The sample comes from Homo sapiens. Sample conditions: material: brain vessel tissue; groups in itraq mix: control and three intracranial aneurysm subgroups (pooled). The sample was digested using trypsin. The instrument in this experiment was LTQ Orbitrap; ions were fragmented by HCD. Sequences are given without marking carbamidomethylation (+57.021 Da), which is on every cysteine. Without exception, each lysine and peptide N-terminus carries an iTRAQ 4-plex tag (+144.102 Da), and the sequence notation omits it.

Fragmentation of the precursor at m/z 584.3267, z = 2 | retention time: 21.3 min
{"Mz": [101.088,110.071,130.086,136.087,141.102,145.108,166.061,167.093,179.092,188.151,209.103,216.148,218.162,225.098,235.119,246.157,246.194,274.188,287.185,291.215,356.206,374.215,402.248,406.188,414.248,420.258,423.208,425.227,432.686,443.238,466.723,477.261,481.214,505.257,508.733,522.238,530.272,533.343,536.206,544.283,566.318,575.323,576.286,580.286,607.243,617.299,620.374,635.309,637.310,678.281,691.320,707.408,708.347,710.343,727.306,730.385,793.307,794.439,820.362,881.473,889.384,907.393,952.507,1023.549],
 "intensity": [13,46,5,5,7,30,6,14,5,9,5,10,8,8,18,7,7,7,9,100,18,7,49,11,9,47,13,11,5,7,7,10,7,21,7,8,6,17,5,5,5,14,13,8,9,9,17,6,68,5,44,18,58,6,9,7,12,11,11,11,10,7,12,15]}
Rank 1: AASSSSLEK (confidence 99%)
Mods: only the fixed ones
Molecular formula: C43[13C]6H86N12[15N]2O18
Theoretical neutral mass: 1166.6387 Da
Cleavages seen: 8 of 8
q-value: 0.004
Neutral mass: 1166.639 Da
Explained peaks:
145.108: tag ion
188.151: a1
216.148: b1
274.188: y1-NH3
287.185: b2
291.215: y1
356.206: b3-H2O
374.215: b3
402.248: y2-H2O
420.258: y2
443.238: b4-H2O
530.272: b5-H2O
533.343: y3
575.323: p-H2O 2+
617.299: b6-H2O
620.374: y4
635.309: b6
707.408: y5
730.385: b7-H2O
794.439: y6
881.473: y7
952.507: y8